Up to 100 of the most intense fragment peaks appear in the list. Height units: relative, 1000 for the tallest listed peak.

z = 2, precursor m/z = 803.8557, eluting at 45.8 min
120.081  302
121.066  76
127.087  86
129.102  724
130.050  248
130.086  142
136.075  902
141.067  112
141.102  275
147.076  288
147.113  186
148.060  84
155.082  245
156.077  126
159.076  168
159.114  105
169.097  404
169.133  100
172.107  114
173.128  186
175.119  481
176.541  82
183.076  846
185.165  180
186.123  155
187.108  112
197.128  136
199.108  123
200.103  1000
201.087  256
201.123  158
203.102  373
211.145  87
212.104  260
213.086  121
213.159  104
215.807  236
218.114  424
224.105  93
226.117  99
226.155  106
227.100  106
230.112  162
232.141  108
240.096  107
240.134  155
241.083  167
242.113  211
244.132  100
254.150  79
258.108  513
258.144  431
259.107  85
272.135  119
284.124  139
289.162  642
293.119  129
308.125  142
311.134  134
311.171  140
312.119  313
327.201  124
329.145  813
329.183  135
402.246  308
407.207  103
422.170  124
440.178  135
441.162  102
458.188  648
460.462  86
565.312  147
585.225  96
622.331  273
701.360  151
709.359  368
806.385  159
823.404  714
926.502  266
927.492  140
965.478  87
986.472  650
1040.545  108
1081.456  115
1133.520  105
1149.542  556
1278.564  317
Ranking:
1) [Acetyl]-SAQEYYNSGYIGGR (0.90)
Matched intensity: 54%
Bonds covered: 13 of 13
Neutral mass: 1605.697 Da
Peaks accounted for: 200.103 = internal-AQ; 136.075 = Imm-Y; 183.076 = b2-H2O; 329.145 = b3; 823.404 = y8; 986.472 = y9; 458.188 = b4; 289.162 = y3; 1149.542 = y10; 258.108 = internal-QE; 175.119 = y1; 709.359 = y7; 1278.564 = y11; 312.119 = b3-NH3; 402.246 = y4; 622.331 = y6; 201.087 = b2; 130.050 = b1; 230.112 = internal-QE-CO; 806.385 = y8-NH3; 565.312 = y5; 308.125 = internal-SGY; 440.178 = b4-H2O; 311.134 = b3-H2O; 422.170 = internal-YNSG; 272.135 = y3-NH3; 172.107 = internal-AQ-CO; 232.141 = y2; 240.096 = internal-QE-H2O; 441.162 = b4-NH3

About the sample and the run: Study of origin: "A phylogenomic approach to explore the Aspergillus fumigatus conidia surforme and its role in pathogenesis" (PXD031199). Trypsin shaving of the conidial surface of four Aspergillus species (A. fumigatus, A. fischeri, A. oerlinghausenensis, A. lentulus) in resting and swollen (4 h germinated) conidia. The aim is to find surface proteins unique to A. fumigatus. Three biological replicates per species. Sample conditions: material: conidial surface peptides (trypsin shaving); medium: potato dextrose agar. Protease: trypsin. Tandem mass spectra were obtained on Q Exactive HF.